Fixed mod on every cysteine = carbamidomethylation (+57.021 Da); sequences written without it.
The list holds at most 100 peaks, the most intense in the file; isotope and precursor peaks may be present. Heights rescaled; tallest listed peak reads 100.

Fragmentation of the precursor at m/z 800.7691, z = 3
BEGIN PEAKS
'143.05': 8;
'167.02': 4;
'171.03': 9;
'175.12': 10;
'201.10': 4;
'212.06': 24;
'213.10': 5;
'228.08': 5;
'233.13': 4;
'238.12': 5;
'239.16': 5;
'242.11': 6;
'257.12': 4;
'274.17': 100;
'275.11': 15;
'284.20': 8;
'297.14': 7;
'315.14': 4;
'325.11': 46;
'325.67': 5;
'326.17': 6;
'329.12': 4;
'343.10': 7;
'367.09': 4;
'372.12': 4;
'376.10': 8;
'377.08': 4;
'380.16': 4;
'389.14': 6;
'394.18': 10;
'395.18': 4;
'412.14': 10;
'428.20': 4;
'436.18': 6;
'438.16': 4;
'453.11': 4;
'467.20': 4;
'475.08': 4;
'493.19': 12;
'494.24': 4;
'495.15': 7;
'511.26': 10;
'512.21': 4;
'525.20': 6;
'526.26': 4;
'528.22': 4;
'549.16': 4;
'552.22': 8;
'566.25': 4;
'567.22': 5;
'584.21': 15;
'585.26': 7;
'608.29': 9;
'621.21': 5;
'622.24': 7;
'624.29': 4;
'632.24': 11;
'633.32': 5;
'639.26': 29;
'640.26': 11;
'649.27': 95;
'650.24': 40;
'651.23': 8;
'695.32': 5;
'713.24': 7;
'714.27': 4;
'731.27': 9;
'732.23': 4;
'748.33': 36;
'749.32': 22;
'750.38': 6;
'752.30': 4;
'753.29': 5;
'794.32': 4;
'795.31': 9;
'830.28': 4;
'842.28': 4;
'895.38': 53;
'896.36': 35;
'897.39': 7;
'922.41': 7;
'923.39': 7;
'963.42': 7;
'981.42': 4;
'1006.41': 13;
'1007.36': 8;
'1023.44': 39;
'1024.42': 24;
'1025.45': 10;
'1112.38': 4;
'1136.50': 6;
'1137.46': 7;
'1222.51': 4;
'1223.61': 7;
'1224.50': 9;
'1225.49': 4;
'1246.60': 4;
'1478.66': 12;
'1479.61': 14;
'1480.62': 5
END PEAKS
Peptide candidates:
1. GIIPNISVQPSASLQFVPYDVR: firm
Theoretical neutral mass: 2399.2849 Da
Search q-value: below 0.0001
Protein match: 5-methyltetrahydropteroyltriglutamate--homocysteine methyltransferase (metE, Q117R7)
Residues: 306-327
Organism: Trichodesmium erythraeum
Order taken from the database: G1-I2, P4-N5, P10-A12
Annotation: 175.12 (y1 +R), 274.17 (y2 +V), 389.14 (y3 +D), 552.22 (y4 +Y), 649.27 (y5 +P), 325.11 (y5++), 748.33 (y6 +V), 895.38 (y7 +F), 1023.44 (y8 +Q), 1136.50 (y9 +L), 1223.61 (y10 +S), 1478.66 (y13 +PSA), 171.03 (b2 +GI), 284.20 (b3 +I), 495.15 (b5 +PN), 608.29 (b6 +I), 695.32 (b7 +S), 794.32 (b8 +V), 922.41 (b9 +Q), 257.12 (y2-NH3), 372.12 (y3-NH3), 632.24 (y5-NH3), 1246.60 (b13-H2O), 143.05 (a2), 467.20 (a5), 639.26 (y11-NH3++ or y11-H2O++), 1006.41 (y8-NH3 or b19++), 633.32 (y5-NH3 isotope), 650.24 (y5 isotope), 749.32 (y6 isotope), 896.36 (y7 isotope), 1024.42 (y8 isotope)

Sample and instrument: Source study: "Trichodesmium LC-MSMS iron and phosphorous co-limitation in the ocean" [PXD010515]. In terms of species, the sample is from Trichodesmium erythraeum IMS101. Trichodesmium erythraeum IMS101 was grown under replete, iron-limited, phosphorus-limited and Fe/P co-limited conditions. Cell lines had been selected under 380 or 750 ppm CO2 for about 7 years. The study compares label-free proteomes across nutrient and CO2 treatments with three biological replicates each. Digestion was done with trypsin. Instrument = Orbitrap Fusion. Fragment masses are of low resolution, good to about 0.5 m/z.